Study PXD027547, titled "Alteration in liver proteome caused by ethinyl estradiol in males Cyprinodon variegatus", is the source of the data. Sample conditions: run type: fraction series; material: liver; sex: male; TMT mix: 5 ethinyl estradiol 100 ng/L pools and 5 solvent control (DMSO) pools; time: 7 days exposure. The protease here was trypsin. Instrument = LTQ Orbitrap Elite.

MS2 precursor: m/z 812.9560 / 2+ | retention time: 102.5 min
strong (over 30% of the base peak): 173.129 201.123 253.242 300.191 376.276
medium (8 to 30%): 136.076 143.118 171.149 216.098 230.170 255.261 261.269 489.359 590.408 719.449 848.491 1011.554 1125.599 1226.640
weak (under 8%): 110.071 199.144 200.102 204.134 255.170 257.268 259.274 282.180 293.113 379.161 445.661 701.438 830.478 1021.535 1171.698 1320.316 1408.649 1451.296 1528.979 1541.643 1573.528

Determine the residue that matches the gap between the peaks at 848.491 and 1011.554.
The distance between the peaks is 163.063, which fits the residue mass of tyrosine (Y), 163.063.

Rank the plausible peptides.
SIVVTNYEETIK[TMT6plex]
Conf.: almost certain, 99%

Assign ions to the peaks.
y1 at 376.28, y2 at 489.36, y3 at 590.41, y4 at 719.45, y5 at 848.49, y6 at 1011.55, y7 at 1125.60, y8 at 1226.64, b2 at 201.12, b3 at 300.19, y4-H2O at 701.44, y5-H2O at 830.48, b3-H2O at 282.18, a2 at 173.13, VV-CO internal at 171.15, VV internal at 199.14, TN internal at 216.10, YE internal at 293.11, TNY internal at 379.16, Imm-Y at 136.08, cleaved tag at 230.17